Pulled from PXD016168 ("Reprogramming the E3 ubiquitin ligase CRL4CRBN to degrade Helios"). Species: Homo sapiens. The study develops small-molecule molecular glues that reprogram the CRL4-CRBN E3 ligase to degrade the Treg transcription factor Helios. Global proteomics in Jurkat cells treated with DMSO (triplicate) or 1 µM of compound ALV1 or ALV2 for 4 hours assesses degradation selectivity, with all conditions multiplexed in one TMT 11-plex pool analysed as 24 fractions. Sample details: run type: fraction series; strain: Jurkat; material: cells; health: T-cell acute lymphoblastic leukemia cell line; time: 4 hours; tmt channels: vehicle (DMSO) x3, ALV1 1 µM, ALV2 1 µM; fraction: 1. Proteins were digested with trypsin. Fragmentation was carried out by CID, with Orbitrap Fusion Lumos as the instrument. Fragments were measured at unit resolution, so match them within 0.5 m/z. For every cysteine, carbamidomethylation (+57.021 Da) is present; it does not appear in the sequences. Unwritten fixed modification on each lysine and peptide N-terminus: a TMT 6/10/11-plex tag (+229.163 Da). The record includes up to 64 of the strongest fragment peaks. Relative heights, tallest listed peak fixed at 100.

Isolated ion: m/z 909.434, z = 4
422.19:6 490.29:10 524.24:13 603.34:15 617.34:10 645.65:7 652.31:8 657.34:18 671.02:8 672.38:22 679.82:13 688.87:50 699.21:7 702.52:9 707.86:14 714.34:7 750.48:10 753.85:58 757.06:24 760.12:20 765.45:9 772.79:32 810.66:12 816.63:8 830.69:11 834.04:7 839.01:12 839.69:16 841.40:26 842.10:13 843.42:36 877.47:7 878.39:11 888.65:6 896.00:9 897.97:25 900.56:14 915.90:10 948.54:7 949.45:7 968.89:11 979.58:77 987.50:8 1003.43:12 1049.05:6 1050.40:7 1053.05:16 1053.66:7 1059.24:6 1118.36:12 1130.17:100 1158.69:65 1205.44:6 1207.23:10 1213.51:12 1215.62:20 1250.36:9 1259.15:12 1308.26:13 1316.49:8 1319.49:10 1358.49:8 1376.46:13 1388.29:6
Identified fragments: 422.19 (b7++), 490.29 (y2), 524.24 (b4-H2O), 603.34 (y3), 617.34 (y9++), 657.34 (b5), 688.87 (b12++), 702.52 (y11++ or y16+++), 714.34 (b6), 750.48 (y4), 753.85 (y18+++), 760.12 (y12++), 772.79 (y19+++), 839.69 (b15++ or y21+++), 841.40 (y13++), 843.42 (b7), 878.39 (y22+++), 897.97 (y14++), 979.58 (y15++), 1003.43 (b8), 1053.05 (y16++), 1059.24 (b18++), 1118.36 (b9), 1130.17 (y18++), 1158.69 (y19++), 1205.44 (b10), 1215.62 (y20++ or y9-H2O), 1259.15 (y21++), 1316.49 (y22++), 1319.49 (b11), 1358.49 (b12-H2O), 1376.46 (b12)
Leading candidate: ASGPDGECDSNGPGFYLYDLGSTHGTFLNK (0.99)
Modifications: only the fixed ones
Calculated monoisotopic mass: 3633.7088 Da
Bond coverage: 17 of 29
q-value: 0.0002
Residues the ladder does not order: A1-D5, P13-G14, D19-G21, S22-T26, N29-K30